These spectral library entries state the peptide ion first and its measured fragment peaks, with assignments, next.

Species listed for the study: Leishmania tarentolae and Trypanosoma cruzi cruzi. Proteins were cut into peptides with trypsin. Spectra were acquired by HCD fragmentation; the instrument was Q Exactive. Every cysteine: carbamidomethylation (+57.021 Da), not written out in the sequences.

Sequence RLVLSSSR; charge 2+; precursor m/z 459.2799
68.129	15	?
70.066	35	?
72.082	19	imm. V
84.082	20	?
86.097	6	imm. L/I
97.673	7	?
97.680	5	?
110.072	30	?
112.087	14	imm. R-NH3
115.087	4	?
129.103	100	?
140.082	4	?
157.109	11	y1-H2O
158.093	11	y1-NH3
167.056	4	?
169.134	10	?
175.119	18	y1
183.150	5	?
211.145	6	?
225.044	6	?
225.171	6	?
232.008	5	?
237.134	4	?
239.095	4	?
245.125	4	y2-NH3
250.018	23	?
369.262	4	b3
450.275	5	precursor-H2O(2+)
450.770	18	precursor-NH3(2+)
475.693	6	?
482.350	4	b4
549.302	5	y5
574.756	3	?
648.369	8	y6
653.285	4	?
743.440	4	b7
761.456	12	y7
813.317	4	?
814.316	8	?
858.510	4	?
Estimated probability: 0.99